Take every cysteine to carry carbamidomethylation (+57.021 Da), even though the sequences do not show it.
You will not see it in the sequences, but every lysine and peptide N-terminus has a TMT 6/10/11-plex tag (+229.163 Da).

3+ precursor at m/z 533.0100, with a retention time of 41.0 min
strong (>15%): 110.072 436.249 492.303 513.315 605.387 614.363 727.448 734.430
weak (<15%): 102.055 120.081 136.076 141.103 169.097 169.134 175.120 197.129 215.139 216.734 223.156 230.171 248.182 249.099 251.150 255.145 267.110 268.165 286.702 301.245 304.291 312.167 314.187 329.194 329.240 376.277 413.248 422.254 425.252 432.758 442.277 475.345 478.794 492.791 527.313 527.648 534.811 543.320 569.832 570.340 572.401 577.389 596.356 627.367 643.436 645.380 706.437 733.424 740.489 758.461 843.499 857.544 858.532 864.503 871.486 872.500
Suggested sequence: VSQTLVPAPVK (90%)
PTMs: only the fixed ones; Molecular formula: C68[13C]8H131N15[15N]2O19; Monoisotopic mass: 1596.0016 Da; Error: +4.1 ppm; Share of listed intensity explained: 15%; Bonds covered: 8 of 10; Observed mass: 1596.008 Da
Labelled peaks: 572.40 [y(3)] | 645.38 [b(4)] | 758.46 [b(5)] | 376.28 [y(1)] | 740.49 [y(5)] | 286.70 [y(3)++] | 329.24 [b(1)] | 230.17 [cleaved tag] | 627.37 [b(4)-H2O] | 301.25 [a(1)] | 643.44 [y(4)] | 475.35 [y(2)]

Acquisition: Taxonomy: Rattus norvegicus. Recorded for this sample: material: adenohypophysis; multiplexed conditions: negative control and GnRH (gonadorelin) treated. Proteolytic enzyme: trypsin. Instrument used: Q Exactive HF. Fragmentation used: HCD.